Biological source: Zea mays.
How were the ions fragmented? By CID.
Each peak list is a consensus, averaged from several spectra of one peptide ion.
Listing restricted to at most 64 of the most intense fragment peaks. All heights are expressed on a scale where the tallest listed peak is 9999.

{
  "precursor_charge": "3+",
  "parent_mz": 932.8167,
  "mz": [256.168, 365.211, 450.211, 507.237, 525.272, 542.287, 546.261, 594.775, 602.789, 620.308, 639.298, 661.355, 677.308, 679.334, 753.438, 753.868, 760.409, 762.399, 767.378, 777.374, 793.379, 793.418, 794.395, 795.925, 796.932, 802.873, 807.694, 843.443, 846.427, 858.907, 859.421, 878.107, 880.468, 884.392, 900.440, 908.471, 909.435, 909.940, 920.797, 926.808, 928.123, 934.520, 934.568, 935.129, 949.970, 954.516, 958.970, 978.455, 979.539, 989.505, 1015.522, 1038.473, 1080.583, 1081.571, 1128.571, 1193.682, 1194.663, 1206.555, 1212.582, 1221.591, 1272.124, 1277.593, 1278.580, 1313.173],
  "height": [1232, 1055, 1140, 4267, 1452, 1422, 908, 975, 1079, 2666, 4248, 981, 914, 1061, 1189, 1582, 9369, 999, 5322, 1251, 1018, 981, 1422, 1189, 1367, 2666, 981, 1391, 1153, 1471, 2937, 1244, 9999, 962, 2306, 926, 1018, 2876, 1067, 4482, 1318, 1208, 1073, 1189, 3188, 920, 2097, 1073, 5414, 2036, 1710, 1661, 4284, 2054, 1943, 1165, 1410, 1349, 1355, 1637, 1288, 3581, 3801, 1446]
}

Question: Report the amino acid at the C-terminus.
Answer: Lysine, K.

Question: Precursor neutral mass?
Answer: 2795.428 Da, i.e. (m/z − 1.00728) × 3.

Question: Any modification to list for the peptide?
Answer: Yes: deamidation on N8.

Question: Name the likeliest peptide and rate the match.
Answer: GVVTWWHN[Deamidated]GPAAPTQLTVLFLGDTSK [almost certain]

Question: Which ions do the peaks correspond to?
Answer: b3 256.17, y4 450.21, y5 507.24, b5-H2O 525.27, b11-H2O^2 594.78, y6 620.31, b12^2 639.30, y12^2 661.36, b13-NH3^2 679.33, y14^2 760.41, y7 767.38, b15-H2O^2 793.38, y15^2 795.93, b16^2 858.91, b16^2 13C 859.42, y8 880.47, b17-H2O^2 900.44, y18^2 908.47, b17^2 909.44, p-H2O^3 926.81, b18-H2O^2 949.97, b18^2 958.97, y9 979.54, b19^2 1015.52, b9 1038.47, y10 1080.58, y10 13C 1081.57, y11 1193.68, b11 1206.56, b12 1277.59, b12 13C 1278.58

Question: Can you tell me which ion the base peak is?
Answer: Peak at m/z 880.468, assigned y8: the last 8 residues (LFLGDTSK), charge 1+.

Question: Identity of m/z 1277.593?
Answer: The peak at m/z 1277.593 belongs to b12, i.e. the first 12 residues (GVVTWWHNGPAA), charge 1+.

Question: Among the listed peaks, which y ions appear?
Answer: y4, y5, y6, y7, y8, y9, y10, y11, y12, y14, y15 and y18.